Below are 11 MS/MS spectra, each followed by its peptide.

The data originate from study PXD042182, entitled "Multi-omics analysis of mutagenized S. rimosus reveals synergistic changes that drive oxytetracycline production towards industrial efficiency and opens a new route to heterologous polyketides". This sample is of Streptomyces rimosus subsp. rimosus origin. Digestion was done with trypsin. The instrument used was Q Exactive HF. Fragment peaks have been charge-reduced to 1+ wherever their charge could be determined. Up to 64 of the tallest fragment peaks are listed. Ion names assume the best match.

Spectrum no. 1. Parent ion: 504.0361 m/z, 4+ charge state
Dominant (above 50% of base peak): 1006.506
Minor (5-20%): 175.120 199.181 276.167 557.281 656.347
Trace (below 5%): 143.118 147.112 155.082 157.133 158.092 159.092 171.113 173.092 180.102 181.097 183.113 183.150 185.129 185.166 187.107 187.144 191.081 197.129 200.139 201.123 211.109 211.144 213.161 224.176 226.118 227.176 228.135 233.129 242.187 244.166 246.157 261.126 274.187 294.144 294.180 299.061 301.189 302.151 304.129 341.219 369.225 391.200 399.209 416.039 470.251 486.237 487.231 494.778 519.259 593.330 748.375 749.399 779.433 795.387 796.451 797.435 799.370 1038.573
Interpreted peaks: 175.12 [y1], 557.28 [y5], 199.18 [a2], 656.35 [y6], 227.18 [b2], 158.09 [y1-NH3], 1038.57 [y10], 470.25 [y4], 399.21 [y3]
First choice: LLAELAAHGVPTALVSASHR - probable
Modifications: none
Elemental formula: C89H149N27O26
Calculated mass: 2012.1167 Da
Protein match: 2-deoxyglucose-6-phosphate phosphatase (yniC, A0ABY3ZAF6)
Taxon: Streptomyces rimosus

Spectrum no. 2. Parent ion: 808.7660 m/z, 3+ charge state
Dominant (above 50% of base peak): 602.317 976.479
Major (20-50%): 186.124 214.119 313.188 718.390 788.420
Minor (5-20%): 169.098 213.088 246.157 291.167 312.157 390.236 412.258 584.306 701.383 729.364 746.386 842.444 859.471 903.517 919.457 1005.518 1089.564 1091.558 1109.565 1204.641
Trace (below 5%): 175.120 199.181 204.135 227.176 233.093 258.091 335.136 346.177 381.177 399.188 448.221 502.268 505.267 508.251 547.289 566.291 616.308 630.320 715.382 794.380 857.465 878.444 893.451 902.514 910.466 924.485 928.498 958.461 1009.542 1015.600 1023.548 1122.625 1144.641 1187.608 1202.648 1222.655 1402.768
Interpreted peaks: 602.32 [y6], 976.48 [y10], 186.12 [a2], 788.42 [y8], 214.12 [b2], 718.39 [a7], 313.19 [b3], 291.17 [y3], 701.38 [y7], 1089.56 [y11], 1091.56 [b10-H2O], 919.46 [y9], 390.24 [y4], 859.47 [b8], 746.39 [b7], 312.16 [int(VPD)], 1204.64 [b11-H2O], 213.09 [int(PD)], 584.31 [y6-H2O], 1109.57 [b10], 842.44 [b8-NH3], 729.36 [b7-NH3], 412.26 [b4], 399.19 [int(SVPD)], 204.14 [y2], 335.14 [int(GNY)], 1202.65 [y12], 1222.66 [b11], 958.46 [y10-H2O], 199.18 [int(LL-CO)], 505.27 [y5], 227.18 [int(LL)], 448.22 [int(GNYI)], 566.29 [b6-NH3], 1402.77 [y14]
First choice: NVVVGNYIYSLLLGMSVPDVSGK - secure
Modifications: none
Elemental formula: C110H178N26O33S
Calculated mass: 2423.2770 Da
Protein match: Bifunctional protein PaaZ (paaZ, A0ABY3YW07)
Taxon: Streptomyces rimosus

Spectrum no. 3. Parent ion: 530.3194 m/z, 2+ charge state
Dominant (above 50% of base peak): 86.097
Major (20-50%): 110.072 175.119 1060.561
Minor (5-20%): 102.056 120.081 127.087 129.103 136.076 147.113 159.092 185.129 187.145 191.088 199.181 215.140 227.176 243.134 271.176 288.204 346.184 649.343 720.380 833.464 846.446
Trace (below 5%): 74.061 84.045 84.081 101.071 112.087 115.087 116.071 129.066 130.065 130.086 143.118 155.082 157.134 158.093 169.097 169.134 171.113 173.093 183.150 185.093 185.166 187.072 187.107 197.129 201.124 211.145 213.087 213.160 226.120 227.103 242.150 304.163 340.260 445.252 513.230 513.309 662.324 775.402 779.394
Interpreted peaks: 86.10 [imm(L/I)], 175.12 [y1], 199.18 [a2], 720.38 [y8], 227.18 [b2], 833.46 [y9], 649.34 [y7], 120.08 [imm(F)], 185.13 [int(LA)], 346.18 [y4], 158.09 [y1-NH3], 157.13 [int(LA-CO)], 112.09 [imm(R-NH3)], 242.15 [int(LAG)], 445.25 [y5], 101.07 [int(AG-CO)], 129.07 [int(AG)], 340.26 [b3]
First choice: LLLAGFVGGGR - secure
Modifications: none
Elemental formula: C49H82N14O12
Calculated mass: 1058.6237 Da
Protein match: 15-cis-phytoene synthase (crtB3, A0ABY3YV35)
Taxon: Streptomyces rimosus

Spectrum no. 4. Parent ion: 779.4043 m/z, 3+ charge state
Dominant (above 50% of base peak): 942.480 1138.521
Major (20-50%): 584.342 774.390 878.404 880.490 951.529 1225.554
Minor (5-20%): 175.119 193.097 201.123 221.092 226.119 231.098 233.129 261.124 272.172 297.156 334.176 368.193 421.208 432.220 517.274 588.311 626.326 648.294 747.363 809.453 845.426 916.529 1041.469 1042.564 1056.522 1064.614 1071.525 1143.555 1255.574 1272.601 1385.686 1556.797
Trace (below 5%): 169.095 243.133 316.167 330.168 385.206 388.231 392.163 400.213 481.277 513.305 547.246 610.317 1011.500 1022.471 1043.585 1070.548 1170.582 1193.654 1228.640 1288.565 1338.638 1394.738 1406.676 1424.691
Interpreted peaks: 942.48 [y8], 951.53 [b10], 774.39 [y6], 880.49 [b9], 584.34 [b6], 809.45 [b8], 588.31 [y5], 1143.56 [y10], 1272.60 [y11], 845.43 [y7], 1056.52 [y9], 175.12 [y1], 226.12 [int(PQ)], 1064.61 [b11], 368.19 [int(APQA)], 517.27 [y4], 297.16 [int(APQ)], 1255.57 [y11-NH3], 1385.69 [y12], 385.21 [int(AAEL)], 513.31 [b5], 388.23 [y3], 243.13 [int(EL)], 1394.74 [b14], 481.28 [int(PQAAI)], 610.32 [int(PQAAIE)], 1193.65 [b12], 330.17 [int(IES)]
First choice: KAAELAPQAAIESNPAWAENVR - secure
Modifications: none
Elemental formula: C102H162N30O33
Calculated mass: 2335.1921 Da
Protein match: NAD(P)H dehydrogenase (Quinone) (SRIMR7_17385, A0ABY3Z0U8)
Taxon: Streptomyces rimosus

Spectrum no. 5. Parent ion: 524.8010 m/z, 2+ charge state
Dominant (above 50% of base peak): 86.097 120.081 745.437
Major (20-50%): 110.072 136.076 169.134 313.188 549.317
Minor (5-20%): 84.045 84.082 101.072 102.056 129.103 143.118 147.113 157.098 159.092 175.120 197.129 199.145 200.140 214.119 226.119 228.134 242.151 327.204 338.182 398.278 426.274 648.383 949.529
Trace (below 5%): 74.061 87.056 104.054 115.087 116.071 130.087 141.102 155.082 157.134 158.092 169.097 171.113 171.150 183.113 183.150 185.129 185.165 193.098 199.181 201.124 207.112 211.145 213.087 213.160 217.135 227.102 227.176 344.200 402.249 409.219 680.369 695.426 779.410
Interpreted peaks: 120.08 [imm(F)], 745.44 [y7], 549.32 [y5], 175.12 [y1], 648.38 [y6], 129.10 [a2], 228.13 [int(AGV)], 157.10 [b2], 949.53 [y9], 402.25 [y4], 344.20 [int(FPV)], 158.09 [y1-NH3]
First choice: VGFPVFAGVR - secure
Modifications: none
Elemental formula: C51H77N13O11
Calculated mass: 1047.5866 Da
Protein match: Diacetyl reductase [(S)-acetoin forming] (budC4, A0ABY3ZF63)
Taxon: Streptomyces rimosus

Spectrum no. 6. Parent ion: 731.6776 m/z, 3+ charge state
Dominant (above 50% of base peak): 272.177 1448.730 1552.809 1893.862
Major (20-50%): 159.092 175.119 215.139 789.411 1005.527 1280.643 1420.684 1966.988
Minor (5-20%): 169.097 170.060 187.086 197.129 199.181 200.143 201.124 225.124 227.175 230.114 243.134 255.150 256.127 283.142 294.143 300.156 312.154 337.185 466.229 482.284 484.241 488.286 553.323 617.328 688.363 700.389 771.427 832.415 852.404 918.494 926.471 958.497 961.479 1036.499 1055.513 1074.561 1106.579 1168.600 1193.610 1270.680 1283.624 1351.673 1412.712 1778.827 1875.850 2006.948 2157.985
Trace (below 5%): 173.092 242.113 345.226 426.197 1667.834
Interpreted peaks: 1893.86 [y17], 272.18 [a2], 1420.68 [y12], 159.09 [imm(W)], 789.41 [y7], 175.12 [y1], 926.47 [y8], 1283.62 [y11], 832.42 [y15 2+], 688.36 [y6], 1875.85 [y17-H2O], 1778.83 [y16], 2006.95 [y18], 1168.60 [y10], 488.29 [y4], 1055.51 [y9], 617.33 [y5]
First choice: WIDDGSVHDLEHTAEAIER - secure
Modifications: none
Elemental formula: C94H141N27O34
Calculated mass: 2192.0134 Da
Protein match: Anhydro-N-acetylmuramic acid kinase (SRIMR7_01370, A0ABY3YS58)
Taxon: Streptomyces rimosus

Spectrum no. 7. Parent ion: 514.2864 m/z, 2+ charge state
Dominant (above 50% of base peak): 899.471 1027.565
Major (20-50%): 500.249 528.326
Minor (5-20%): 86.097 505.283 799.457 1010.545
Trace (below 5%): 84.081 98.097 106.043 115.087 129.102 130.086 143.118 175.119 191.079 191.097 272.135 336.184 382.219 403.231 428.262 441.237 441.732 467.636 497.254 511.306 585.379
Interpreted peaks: 1027.57 [precursor], 500.25 [b4], 528.33 [y4], 799.46 [y6], 86.10 [imm(L/I)], 505.28 [precursor-H2O 2+], 84.08 [imm(K-NH3)], 129.10 [y1-H2O], 441.24 [b7 2+], 511.31 [y4-NH3], 382.22 [int(PQR)], 130.09 [y1-NH3]
First choice: LDRDPQRK - probable
Modifications: none
Elemental formula: C42H74N16O14
Calculated mass: 1026.5570 Da
Protein match: Small ribosomal subunit protein uS4 (rpsD, A0ABY3ZAN9)
Taxon: Streptomyces rimosus

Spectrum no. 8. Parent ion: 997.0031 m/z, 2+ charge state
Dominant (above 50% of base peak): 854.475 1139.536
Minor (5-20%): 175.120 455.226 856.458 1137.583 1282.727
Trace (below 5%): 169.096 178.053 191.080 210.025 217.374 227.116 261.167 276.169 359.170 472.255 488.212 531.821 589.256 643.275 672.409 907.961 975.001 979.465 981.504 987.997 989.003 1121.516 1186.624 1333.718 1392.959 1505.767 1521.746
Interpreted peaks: 1139.54 [b11], 854.48 [y8], 175.12 [y1], 455.23 [y4-NH3], 1137.58 [y11], 472.26 [y4], 1521.75 [b15], 488.21 [b4], 1333.72 [y13], 359.17 [b3], 988.00 [precursor-H2O 2+], 227.12 [b2-NH3], 1505.77 [y15], 1121.52 [b11-H2O], 589.26 [b5], 169.10 [int(AP)], 643.28 [b6-NH3]
First choice: SRDETAPVPADPTALPAER - probable
Modifications: none
Elemental formula: C84H137N25O31
Calculated mass: 1991.9912 Da
Protein match: EcsC family protein (SRIMR7_09905, A0ABY3YXA5)
Taxon: Streptomyces rimosus

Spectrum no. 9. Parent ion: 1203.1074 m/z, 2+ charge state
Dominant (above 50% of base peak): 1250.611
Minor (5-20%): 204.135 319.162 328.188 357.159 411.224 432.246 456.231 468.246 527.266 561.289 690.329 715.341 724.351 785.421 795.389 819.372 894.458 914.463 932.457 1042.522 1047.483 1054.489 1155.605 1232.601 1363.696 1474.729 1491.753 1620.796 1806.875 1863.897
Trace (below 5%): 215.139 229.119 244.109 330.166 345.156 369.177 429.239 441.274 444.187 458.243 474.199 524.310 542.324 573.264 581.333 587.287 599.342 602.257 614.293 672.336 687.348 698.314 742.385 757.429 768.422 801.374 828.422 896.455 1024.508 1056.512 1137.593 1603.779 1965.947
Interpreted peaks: 1250.61 [y11], 795.39 [y7], 328.19 [b3], 1363.70 [y12], 1620.80 [y14], 724.35 [y6], 1863.90 [y16], 1054.49 [y9], 527.27 [int(PVC(cam)VA)], 1042.52 [b9], 561.29 [y5], 932.46 [y16 2+], 319.16 [y3], 1491.75 [y13], 690.33 [int(PVC(cam)VAY)], 1474.73 [y13-NH3], 914.46 [b8], 785.42 [b7], 432.25 [y4], 456.23 [int(PVC(cam)V)], 1155.61 [b10], 468.25 [int(EQIP)], 1806.88 [y15], 894.46 [y8], 1232.60 [y11-H2O], 357.16 [int(PVC(cam))], 204.14 [y2], 229.12 [b2], 1024.51 [b9-H2O], 896.46 [b8-H2O], 581.33 [b6-H2O], 474.20 [int(TGWE)], 599.34 [b6], 345.16 [int(TGW)], 1137.59 [b10-H2O], 244.11 [int(GW)], 444.19 [int(WEQ)], 757.43 [a7], 542.32 [b5], 524.31 [b5-H2O], 215.14 [int(LT)], 1603.78 [y14-NH3], 441.27 [b4], 458.24 [int(LTGW)]
First choice: LDVLTGWEQIPVC(cam)VAYEIDGK - secure
Modifications: carbamidomethylation on C13
Elemental formula: C109H169N25O34S
Calculated mass: 2404.1984 Da
Protein match: Adenylosuccinate synthetase (purA2, A0ABY3Z3R6)
Taxon: Streptomyces rimosus

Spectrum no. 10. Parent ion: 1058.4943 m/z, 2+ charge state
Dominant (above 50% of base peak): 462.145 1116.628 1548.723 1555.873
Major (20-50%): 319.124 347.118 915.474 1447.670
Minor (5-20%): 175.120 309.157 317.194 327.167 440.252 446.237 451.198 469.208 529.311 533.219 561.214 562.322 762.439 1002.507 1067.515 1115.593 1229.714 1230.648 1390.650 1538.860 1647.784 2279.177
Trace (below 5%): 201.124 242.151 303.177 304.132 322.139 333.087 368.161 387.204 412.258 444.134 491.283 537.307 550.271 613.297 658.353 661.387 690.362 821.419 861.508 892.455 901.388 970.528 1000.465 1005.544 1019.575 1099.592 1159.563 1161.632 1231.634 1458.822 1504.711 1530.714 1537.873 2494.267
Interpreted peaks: 1548.72 [y14], 1447.67 [y13], 915.47 [y8], 1002.51 [y9], 1390.65 [y12], 1647.78 [y15], 451.20 [b4-H2O], 175.12 [y1], 1115.59 [y10], 469.21 [b4], 317.19 [y3], 446.24 [y4], 368.16 [b3], 333.09 [int(GC(cam)D)], 550.27 [b5-H2O], 304.13 [int(GYT-H2O)], 322.14 [int(GYT)], 1530.71 [y14-H2O], 690.36 [y6]
First choice: FGYTVTGC(cam)DLSPQMIEAAR - secure
Modifications: carbamidomethylation on C8
Elemental formula: C91H142N24O30S2
Calculated mass: 2114.9765 Da
Protein match: Magnesium-protoporphyrin O-methyltransferase (bchM1, A0ABY3YXQ4)
Taxon: Streptomyces rimosus

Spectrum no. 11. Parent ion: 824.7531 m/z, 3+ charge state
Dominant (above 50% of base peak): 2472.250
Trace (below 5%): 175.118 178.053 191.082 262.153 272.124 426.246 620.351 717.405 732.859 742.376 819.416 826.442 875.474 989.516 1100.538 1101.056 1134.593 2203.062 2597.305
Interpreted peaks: 2472.25 [precursor], 262.15 [y2], 2203.06 [y19], 175.12 [y1], 989.52 [y9], 819.42 [b14 2+], 1100.54 [y10-NH3], 742.38 [b12 2+]
First choice: LRNEERPQGQFQPGQQGLFSR - probable
Modifications: none
Elemental formula: C106H166N36O33
Calculated mass: 2471.2418 Da
Protein match: Chaperone protein DnaJ (dnaJ2, A0ABY3Z798)
Taxon: Streptomyces rimosus